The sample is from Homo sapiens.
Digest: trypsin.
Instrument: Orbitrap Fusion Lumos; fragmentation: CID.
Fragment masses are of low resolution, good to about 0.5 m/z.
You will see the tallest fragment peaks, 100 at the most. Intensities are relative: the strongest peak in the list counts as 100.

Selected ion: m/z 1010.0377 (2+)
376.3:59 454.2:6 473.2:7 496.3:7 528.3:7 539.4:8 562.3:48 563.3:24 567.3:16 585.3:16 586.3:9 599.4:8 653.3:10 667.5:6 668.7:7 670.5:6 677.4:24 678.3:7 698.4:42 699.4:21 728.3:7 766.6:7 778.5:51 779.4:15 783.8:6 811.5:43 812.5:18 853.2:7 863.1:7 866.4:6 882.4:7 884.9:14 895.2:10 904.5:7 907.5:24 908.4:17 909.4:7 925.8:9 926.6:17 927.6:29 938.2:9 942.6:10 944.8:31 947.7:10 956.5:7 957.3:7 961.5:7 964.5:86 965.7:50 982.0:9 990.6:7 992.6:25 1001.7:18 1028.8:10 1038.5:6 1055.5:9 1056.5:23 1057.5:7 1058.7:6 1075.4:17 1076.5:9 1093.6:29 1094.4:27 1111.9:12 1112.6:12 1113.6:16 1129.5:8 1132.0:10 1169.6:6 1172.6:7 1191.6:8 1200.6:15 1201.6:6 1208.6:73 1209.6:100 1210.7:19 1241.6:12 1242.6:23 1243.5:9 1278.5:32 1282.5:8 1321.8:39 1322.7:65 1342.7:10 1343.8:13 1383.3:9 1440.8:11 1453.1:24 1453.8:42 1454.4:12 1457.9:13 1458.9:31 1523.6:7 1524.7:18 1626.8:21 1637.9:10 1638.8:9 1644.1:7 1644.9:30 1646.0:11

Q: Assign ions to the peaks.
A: 376.3 y1, 562.3 y2, 677.4 y3, 778.5 y4, 907.5 y5, 964.5 y6, 1093.6 y7, 1208.6 y8, 1321.8 y9, 1523.6 y11, 496.3 b5, 567.3 b6, 698.4 b7, 811.5 b8, 926.6 b9, 1055.5 b10, 1112.6 b11, 1241.6 b12, 1342.7 b13, 1457.9 b14, 1644.1 b15, 1191.6 y8-NH3, 539.4 a6, 670.5 a7, 563.3 y2 13C, 678.3 y3 13C, 699.4 b7 13C, 779.4 y4 13C, 812.5 b8 13C, 908.4 y5 13C

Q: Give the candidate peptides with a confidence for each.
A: VLGILAMIDEGETDWK(tmt)
Chance of being right: 0.99

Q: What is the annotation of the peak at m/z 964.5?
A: The ion observed at m/z 964.5 is y6. It represents the last 6 residues (GETDWK), charge 1+.

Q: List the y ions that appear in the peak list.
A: y1, y2, y3, y4, y5, y6, y7, y8, y9 and y11.

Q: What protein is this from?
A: Inorganic pyrophosphatase (PPA1, Q15181), residues 140 to 155.

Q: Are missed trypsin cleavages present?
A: Missed cleavages: none.